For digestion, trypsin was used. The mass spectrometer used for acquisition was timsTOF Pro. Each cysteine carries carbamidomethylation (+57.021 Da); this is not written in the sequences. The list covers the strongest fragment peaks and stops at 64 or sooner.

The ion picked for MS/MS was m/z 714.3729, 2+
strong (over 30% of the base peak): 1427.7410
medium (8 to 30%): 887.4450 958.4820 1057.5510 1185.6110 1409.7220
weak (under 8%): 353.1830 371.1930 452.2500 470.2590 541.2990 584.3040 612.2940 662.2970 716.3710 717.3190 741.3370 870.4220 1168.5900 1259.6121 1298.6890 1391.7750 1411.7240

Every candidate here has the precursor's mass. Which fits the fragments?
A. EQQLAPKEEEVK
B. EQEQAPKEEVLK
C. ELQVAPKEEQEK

Answer: C
Compare the matched b and y ions: 1 for A, 1 for B and 9 for C.

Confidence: 99%
Labelled peaks:
  1427.7410 prec
  887.4450 y7
  958.4820 y8
  1185.6110 y10
  1057.5510 y9
  371.1930 b3
  1168.5900 y10-NH3
  353.1830 b3-H2O
  741.3370 int PKEEQE
  470.2590 b4
  1298.6890 y11
  541.2990 b5
  452.2500 b4-H2O
  662.2970 y5
  584.3040 y10-H2O++
  612.2940 int PKEEQ
  870.4220 y7-NH3